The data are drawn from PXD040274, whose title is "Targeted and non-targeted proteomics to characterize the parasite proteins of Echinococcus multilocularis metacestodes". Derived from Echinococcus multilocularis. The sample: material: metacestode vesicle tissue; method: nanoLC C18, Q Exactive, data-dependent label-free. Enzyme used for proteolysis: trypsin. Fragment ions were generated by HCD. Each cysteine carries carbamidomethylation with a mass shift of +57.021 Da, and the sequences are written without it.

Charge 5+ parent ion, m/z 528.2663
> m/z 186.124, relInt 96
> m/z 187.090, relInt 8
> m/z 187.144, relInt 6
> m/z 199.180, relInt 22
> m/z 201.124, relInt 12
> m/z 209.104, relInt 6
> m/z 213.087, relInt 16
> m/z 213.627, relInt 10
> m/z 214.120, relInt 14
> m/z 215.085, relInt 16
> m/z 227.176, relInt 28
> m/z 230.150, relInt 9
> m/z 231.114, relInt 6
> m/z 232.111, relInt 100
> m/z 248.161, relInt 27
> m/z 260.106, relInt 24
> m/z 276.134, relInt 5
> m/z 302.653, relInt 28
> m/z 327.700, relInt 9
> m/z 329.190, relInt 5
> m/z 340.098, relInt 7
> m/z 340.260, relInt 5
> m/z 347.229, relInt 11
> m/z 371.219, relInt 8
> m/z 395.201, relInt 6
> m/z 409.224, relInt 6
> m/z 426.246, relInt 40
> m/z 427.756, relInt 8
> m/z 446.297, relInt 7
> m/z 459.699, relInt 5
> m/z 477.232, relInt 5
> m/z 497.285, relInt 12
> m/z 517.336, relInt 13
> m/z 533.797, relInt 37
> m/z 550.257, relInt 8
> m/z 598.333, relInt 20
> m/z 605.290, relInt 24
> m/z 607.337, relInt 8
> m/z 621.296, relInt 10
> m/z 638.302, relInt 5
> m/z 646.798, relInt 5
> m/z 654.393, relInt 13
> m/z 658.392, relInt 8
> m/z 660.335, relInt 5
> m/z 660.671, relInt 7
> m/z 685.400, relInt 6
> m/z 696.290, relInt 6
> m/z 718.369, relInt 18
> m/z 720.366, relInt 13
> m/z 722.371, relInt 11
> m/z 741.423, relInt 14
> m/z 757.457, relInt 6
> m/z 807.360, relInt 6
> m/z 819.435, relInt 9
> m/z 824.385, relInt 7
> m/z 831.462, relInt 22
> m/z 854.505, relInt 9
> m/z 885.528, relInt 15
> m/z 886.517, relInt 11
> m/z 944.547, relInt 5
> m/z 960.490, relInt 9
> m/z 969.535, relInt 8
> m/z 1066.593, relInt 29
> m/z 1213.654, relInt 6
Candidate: NVCVWGNHSNKQFPDLSHAVVTK
Probability correct: 99%
Molecular formula: C116H177N35O34S | Precursor error: +1.3 ppm | Intensity explained: 41% | Backbone bonds with an ion: 13 of 22 | Protein match: Malate dehydrogenase, cytoplasmic (EmuJ_000417100, A0A068Y451) | Position in protein: 180-202 | Taxon: Echinococcus multilocularis | Measured neutral mass: 2636.295 Da | Residues whose order the peaks leave open: N1-V2, C3-V4, G6-Q12, T22-K23
Labelled peaks:
186.124,a2+
214.120,b2+
230.150,y2-H2O+
248.161,y2+
327.700,y6++
347.229,y3+
371.219,y7++
395.201,int. SHAV
427.756,y8++
446.297,y4+
517.336,y5+
533.797,y10++
598.333,y11-H2O++
607.337,y11++
621.296,int. PDLSHA
654.393,y6+
660.335,y18+++
660.671,y18+++ 13C
722.371,y19+++
741.423,y7+
854.505,y8+
969.535,y9+
1066.593,y10+
1213.654,y11+